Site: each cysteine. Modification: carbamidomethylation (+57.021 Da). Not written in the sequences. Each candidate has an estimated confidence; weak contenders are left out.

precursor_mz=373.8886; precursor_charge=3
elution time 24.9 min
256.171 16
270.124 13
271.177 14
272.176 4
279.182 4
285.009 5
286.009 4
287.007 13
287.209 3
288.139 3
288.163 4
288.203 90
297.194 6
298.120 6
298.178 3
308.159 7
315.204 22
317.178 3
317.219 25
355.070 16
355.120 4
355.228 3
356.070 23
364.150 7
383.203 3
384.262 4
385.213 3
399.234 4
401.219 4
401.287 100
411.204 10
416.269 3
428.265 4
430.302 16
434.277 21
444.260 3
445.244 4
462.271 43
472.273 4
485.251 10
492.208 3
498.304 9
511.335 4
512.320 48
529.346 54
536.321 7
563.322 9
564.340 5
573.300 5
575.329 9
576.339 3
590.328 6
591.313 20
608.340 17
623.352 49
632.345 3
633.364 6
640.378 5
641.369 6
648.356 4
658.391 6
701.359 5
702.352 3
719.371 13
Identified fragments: 288.203 y2 | 401.287 y3 | 529.346 y4 | 658.391 y5 | 315.204 b3 | 462.271 b4 | 591.313 b5 | 719.371 b6 | 271.177 y2-17 | 384.262 y3-17 | 511.335 y4-18 | 512.320 y4-17 | 640.378 y5-18 | 641.369 y5-17 | 297.194 b3-18 | 298.178 b3-17 | 444.260 b4-18 | 445.244 b4-17 | 573.300 b5-18 | 701.359 b6-18 | 702.352 b6-17 | 287.209 a3 | 434.277 a4 | 563.322 a5 | 364.150 internal SFE | 492.208 internal SFEQ
Sequence: KVSFEQLLR 0.99
Formula: C51H86N14O14 | Monoisotopic mass: 1118.6448 Da | Precursor error: -0.7 ppm | Matched intensity: 61% | Cleavages seen: 5 of 8 | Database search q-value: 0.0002 | Species: Myxococcus xanthus | Precursor neutral mass: 1118.644 Da

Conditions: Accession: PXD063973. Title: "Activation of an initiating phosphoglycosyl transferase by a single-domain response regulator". Material from Myxococcus xanthus DK 1622 was analysed. Protease: trypsin. Run on Orbitrap Exploris 480, fragmented with HCD.